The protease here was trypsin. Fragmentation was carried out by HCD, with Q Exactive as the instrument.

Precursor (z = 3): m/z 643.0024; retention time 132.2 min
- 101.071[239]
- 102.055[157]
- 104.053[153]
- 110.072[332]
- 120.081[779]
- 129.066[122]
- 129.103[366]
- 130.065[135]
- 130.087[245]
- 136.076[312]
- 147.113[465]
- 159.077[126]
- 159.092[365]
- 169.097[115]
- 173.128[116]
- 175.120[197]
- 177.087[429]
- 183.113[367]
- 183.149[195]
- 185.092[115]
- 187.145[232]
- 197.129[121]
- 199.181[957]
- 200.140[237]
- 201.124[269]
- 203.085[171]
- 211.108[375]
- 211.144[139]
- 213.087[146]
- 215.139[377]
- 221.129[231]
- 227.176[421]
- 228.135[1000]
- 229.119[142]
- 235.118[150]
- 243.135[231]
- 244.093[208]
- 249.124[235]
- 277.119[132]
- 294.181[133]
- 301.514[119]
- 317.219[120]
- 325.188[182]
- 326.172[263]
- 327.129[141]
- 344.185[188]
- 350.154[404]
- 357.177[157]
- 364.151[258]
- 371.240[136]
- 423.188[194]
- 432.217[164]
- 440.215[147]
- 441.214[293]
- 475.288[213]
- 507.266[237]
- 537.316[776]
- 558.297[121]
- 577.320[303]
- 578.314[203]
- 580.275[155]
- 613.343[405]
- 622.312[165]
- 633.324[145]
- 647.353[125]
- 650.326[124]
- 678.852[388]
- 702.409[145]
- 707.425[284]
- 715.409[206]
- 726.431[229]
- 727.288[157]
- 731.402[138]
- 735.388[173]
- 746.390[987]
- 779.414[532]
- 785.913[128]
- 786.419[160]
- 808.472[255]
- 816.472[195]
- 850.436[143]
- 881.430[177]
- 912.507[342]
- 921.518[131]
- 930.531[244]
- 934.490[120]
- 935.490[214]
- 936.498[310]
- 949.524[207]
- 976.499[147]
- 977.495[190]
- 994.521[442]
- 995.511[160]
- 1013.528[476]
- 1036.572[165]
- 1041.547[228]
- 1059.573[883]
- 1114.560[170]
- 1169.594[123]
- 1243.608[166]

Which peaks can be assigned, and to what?
* 147.113 = y1
* 779.414 = y6
* 1013.528 = y8
* 507.266 = y8^2
* 1114.560 = y9
* 1243.608 = y10
* 622.312 = y10^2
* 678.852 = y11^2
* 735.388 = y12^2
* 785.913 = y13^2
* 850.436 = y14^2
* 228.135 = b2
* 357.177 = b3
* 129.103 = y1-H2O
* 130.087 = y1-NH3
* 715.409 = y6-CH4SO
* 949.524 = y8-CH4SO
* 211.108 = b2-NH3
* 440.215 = b4-H2O
* 994.521 = b9-NH3
* 200.140 = a2
* 101.071 = imm Q
* 102.055 = imm E
* 104.053 = imm M
* 110.072 = imm H
* 120.081 = imm F
* 786.419 = y13^2 isotope

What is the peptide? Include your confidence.
LNETILETPHPLM(ox)FQK
How sure: 98%
Probably mixed in: INPLPPQQEWINQPVR, 3+, precursor 643.68. Ions: y1 175.120, b3 325.188, y3 371.240, y5 613.343, y7 912.507, y8 1041.547